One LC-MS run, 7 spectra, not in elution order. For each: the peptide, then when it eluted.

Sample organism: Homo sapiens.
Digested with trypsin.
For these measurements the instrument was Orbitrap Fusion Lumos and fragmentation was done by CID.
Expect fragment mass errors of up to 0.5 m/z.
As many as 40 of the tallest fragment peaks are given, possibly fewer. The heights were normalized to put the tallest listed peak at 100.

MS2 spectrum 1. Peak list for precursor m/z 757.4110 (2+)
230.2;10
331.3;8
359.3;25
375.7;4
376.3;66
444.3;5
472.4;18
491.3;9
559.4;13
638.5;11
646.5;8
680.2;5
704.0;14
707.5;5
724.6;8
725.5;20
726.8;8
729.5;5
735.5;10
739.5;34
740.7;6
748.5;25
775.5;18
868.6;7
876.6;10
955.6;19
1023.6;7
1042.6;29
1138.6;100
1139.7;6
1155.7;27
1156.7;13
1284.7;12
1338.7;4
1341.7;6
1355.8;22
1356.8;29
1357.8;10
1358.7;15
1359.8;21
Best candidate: (tmt)-ELSSETFDK(tmt)
Certainty: 0.99
Interpreted peaks:
230.2;10 ?
331.3;8 a1
359.3;25 b1
375.7;4 ?
376.3;66 y1
444.3;5 a2
472.4;18 b2
491.3;9 y2
559.4;13 b3
638.5;11 y3
646.5;8 b4
680.2;5 ?
704.0;14 ?
707.5;5 ?
724.6;8 ?
725.5;20 ?
726.8;8 ?
729.5;5 ?
735.5;10 ?
739.5;34 y4
740.7;6 ?
748.5;25 p-H2O²⁺
775.5;18 b5
868.6;7 y5
876.6;10 b6
955.6;19 y6
1023.6;7 b7
1042.6;29 y7
1138.6;100 b8
1139.7;6 b8 isotope
1155.7;27 y8
1156.7;13 y8 isotope
1284.7;12 ?
1338.7;4 ?
1341.7;6 ?
1355.8;22 ?
1356.8;29 ?
1357.8;10 ?
1358.7;15 ?
1359.8;21 ?
RT: 71.6 min

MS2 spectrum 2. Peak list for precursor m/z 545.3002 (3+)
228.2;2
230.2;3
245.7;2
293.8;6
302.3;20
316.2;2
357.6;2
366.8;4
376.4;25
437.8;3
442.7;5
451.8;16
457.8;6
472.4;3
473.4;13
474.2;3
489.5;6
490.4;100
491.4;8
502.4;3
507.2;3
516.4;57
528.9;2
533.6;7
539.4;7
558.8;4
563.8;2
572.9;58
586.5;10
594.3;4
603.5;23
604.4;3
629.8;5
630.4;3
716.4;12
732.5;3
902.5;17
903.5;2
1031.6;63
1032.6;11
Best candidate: (tmt)-LEEDWEINK(tmt)
Certainty: 0.99
Interpreted peaks:
228.2;2 ?
230.2;3 ?
245.7;2 y2²⁺
293.8;6 ?
302.3;20 y3²⁺
316.2;2 ?
357.6;2 ?
366.8;4 y4²⁺
376.4;25 y1
437.8;3 ?
442.7;5 ?
451.8;16 b5²⁺
457.8;6 ?
472.4;3 ?
473.4;13 y2-NH3
474.2;3 y2-NH3 isotope
489.5;6 ?
490.4;100 y2
491.4;8 y2 isotope
502.4;3 ?
507.2;3 ?
516.4;57 b6²⁺
528.9;2 ?
533.6;7 ?
539.4;7 ?
558.8;4 ?
563.8;2 ?
572.9;58 b7²⁺
586.5;10 y3-NH3
594.3;4 ?
603.5;23 y3
604.4;3 y3 isotope
629.8;5 ?
630.4;3 ?
716.4;12 b4
732.5;3 y4
902.5;17 b5
903.5;2 b5 isotope
1031.6;63 b6
1032.6;11 b6 isotope
RT: 125.9 min

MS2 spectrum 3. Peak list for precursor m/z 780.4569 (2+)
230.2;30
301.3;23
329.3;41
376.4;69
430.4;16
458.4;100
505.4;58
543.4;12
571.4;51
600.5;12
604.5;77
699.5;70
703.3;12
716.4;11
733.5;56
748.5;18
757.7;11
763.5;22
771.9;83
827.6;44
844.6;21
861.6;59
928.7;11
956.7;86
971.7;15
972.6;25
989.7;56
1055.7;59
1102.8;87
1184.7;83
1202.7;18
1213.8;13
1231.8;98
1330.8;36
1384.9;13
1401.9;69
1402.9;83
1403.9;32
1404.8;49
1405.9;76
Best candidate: (tmt)-VELQQEVEK(tmt)
Certainty: 0.99
Interpreted peaks:
230.2;30 ?
301.3;23 a1
329.3;41 b1
376.4;69 y1
430.4;16 a2
458.4;100 b2
505.4;58 y2
543.4;12 a3
571.4;51 b3
600.5;12 ?
604.5;77 y3
699.5;70 b4
703.3;12 ?
716.4;11 y4-NH3
733.5;56 y4
748.5;18 ?
757.7;11 ?
763.5;22 ?
771.9;83 p-H2O²⁺
827.6;44 b5
844.6;21 y5-NH3
861.6;59 y5
928.7;11 a6
956.7;86 b6
971.7;15 y6-H2O
972.6;25 y6-NH3
989.7;56 y6
1055.7;59 b7
1102.8;87 y7
1184.7;83 b8
1202.7;18 ?
1213.8;13 y8-H2O
1231.8;98 y8
1330.8;36 ?
1384.9;13 ?
1401.9;69 ?
1402.9;83 ?
1403.9;32 ?
1404.8;49 ?
1405.9;76 ?
RT: 71.5 min

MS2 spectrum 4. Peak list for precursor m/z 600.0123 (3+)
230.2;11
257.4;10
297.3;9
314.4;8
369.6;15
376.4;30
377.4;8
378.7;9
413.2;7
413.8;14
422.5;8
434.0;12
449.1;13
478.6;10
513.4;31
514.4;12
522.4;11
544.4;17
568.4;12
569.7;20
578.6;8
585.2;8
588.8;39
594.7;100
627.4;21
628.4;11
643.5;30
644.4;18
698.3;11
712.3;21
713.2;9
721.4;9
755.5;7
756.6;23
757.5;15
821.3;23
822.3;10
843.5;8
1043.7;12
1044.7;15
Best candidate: (tmt)-GSVAVLSAEQNHK(tmt)
Certainty: 0.99
Interpreted peaks:
230.2;11 ?
257.4;10 y2²⁺
297.3;9 ?
314.4;8 y3²⁺
369.6;15 ?
376.4;30 y1
377.4;8 y1 isotope
378.7;9 ?
413.2;7 ?
413.8;14 ?
422.5;8 b7²⁺
434.0;12 ?
449.1;13 b8-H2O²⁺
478.6;10 y6²⁺
513.4;31 y2
514.4;12 y2 isotope
522.4;11 ?
544.4;17 b4
568.4;12 ?
569.7;20 ?
578.6;8 y8²⁺
585.2;8 ?
588.8;39 ?
594.7;100 ?
627.4;21 y3
628.4;11 y3 isotope
643.5;30 b5 or b11²⁺
644.4;18 ?
698.3;11 ?
712.3;21 ?
713.2;9 ?
721.4;9 ?
755.5;7 y4
756.6;23 b6 or y12²⁺
757.5;15 ?
821.3;23 ?
822.3;10 ?
843.5;8 b7
1043.7;12 b9
1044.7;15 ?
RT: 49.0 min

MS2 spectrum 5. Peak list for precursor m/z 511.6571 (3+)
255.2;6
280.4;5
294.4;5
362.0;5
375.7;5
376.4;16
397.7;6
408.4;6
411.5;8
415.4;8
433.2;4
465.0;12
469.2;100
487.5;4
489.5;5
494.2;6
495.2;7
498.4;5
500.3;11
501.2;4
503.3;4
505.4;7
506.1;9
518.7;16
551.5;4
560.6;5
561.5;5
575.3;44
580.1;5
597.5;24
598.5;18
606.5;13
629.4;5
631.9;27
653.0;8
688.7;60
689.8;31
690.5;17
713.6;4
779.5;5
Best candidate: (tmt)-K(tmt)YADVIIPR
Certainty: 0.99
Interpreted peaks:
255.2;6 ?
280.4;5 ?
294.4;5 ?
362.0;5 ?
375.7;5 ?
376.4;16 ?
397.7;6 ?
408.4;6 ?
411.5;8 ?
415.4;8 ?
433.2;4 ?
465.0;12 y8-H2O²⁺
469.2;100 b4²⁺
487.5;4 ?
489.5;5 ?
494.2;6 ?
495.2;7 ?
498.4;5 y4
500.3;11 ?
501.2;4 ?
503.3;4 ?
505.4;7 ?
506.1;9 ?
518.7;16 b5²⁺
551.5;4 ?
560.6;5 ?
561.5;5 ?
575.3;44 b6²⁺
580.1;5 ?
597.5;24 y5
598.5;18 ?
606.5;13 ?
629.4;5 ?
631.9;27 ?
653.0;8 ?
688.7;60 ?
689.8;31 ?
690.5;17 ?
713.6;4 ?
779.5;5 ?
RT: 91.4 min

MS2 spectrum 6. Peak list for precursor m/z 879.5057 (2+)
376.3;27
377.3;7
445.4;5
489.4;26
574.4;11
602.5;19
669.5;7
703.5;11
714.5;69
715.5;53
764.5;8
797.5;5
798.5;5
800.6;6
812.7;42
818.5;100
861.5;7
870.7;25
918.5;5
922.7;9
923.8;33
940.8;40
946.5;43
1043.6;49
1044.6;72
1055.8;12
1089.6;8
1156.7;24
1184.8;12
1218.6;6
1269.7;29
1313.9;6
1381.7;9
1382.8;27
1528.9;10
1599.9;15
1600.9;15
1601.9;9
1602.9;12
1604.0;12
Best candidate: (tmt)-SQEEDQPIIIK(tmt)
Certainty: 0.99
Interpreted peaks:
376.3;27 y1
377.3;7 y1 isotope
445.4;5 b2
489.4;26 y2
574.4;11 b3
602.5;19 y3
669.5;7 ?
703.5;11 b4
714.5;69 ?
715.5;53 ?
764.5;8 ?
797.5;5 ?
798.5;5 ?
800.6;6 b5-H2O
812.7;42 y5
818.5;100 b5
861.5;7 ?
870.7;25 p-H2O²⁺
918.5;5 a6
922.7;9 y6-H2O
923.8;33 ?
940.8;40 y6
946.5;43 b6
1043.6;49 b7
1044.6;72 ?
1055.8;12 y7
1089.6;8 ?
1156.7;24 b8
1184.8;12 y8
1218.6;6 ?
1269.7;29 b9
1313.9;6 y9
1381.7;9 ?
1382.8;27 b10
1528.9;10 ?
1599.9;15 ?
1600.9;15 ?
1601.9;9 ?
1602.9;12 ?
1604.0;12 ?
RT: 88.2 min

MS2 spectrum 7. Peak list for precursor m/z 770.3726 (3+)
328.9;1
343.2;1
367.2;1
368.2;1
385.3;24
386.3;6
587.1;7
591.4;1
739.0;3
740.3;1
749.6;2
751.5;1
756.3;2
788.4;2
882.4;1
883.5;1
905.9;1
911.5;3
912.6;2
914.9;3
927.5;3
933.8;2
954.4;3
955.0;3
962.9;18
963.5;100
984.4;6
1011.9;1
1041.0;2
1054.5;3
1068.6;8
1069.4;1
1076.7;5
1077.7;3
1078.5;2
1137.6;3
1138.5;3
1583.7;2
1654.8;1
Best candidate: (tmt)-ITFC(cam)C(cam)PESWNERDPIR
Certainty: 0.99
Interpreted peaks:
328.9;1 ?
343.2;1 b1
367.2;1 ?
368.2;1 ?
385.3;24 y3
386.3;6 y3 isotope
587.1;7 y9²⁺
591.4;1 b3
739.0;3 ?
740.3;1 ?
749.6;2 ?
751.5;1 ?
756.3;2 ?
788.4;2 ?
882.4;1 ?
883.5;1 ?
905.9;1 ?
911.5;3 b5
912.6;2 b5 isotope
914.9;3 ?
927.5;3 ?
933.8;2 ?
954.4;3 ?
955.0;3 ?
962.9;18 b13²⁺
963.5;100 ?
984.4;6 ?
1011.9;1 ?
1041.0;2 ?
1054.5;3 ?
1068.6;8 ?
1069.4;1 ?
1076.7;5 ?
1077.7;3 ?
1078.5;2 ?
1137.6;3 b7
1138.5;3 ?
1583.7;2 ?
1654.8;1 ?
RT: 129.1 min